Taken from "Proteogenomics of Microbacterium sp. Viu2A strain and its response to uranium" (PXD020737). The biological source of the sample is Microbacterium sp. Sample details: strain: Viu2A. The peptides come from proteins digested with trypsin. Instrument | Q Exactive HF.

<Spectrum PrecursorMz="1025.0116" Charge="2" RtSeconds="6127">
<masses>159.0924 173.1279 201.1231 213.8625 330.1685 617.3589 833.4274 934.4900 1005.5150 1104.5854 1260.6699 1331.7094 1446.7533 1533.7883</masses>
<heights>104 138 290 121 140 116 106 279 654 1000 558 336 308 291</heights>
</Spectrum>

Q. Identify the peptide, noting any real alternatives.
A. SLEWSDAGVVATTDELTVR 99%

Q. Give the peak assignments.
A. y5 = 617.3589; y7 = 833.4274; y8 = 934.4900; y9 = 1005.5150; y10 = 1104.5854; y12 = 1260.6699; y13 = 1331.7094; y14 = 1446.7533; y15 = 1533.7883; b2 = 201.1231; b3 = 330.1685; a2 = 173.1279; W immonium = 159.0924

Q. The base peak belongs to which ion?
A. For m/z 1104.5854, the assignment is y10: the last 10 residues (VATTDELTVR), charge 1+.

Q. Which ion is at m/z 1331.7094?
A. m/z 1331.7094 = y13; the last 13 residues (AGVVATTDELTVR), charge 1+.

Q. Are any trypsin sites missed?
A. No missed sites.

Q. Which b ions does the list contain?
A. b2 and b3.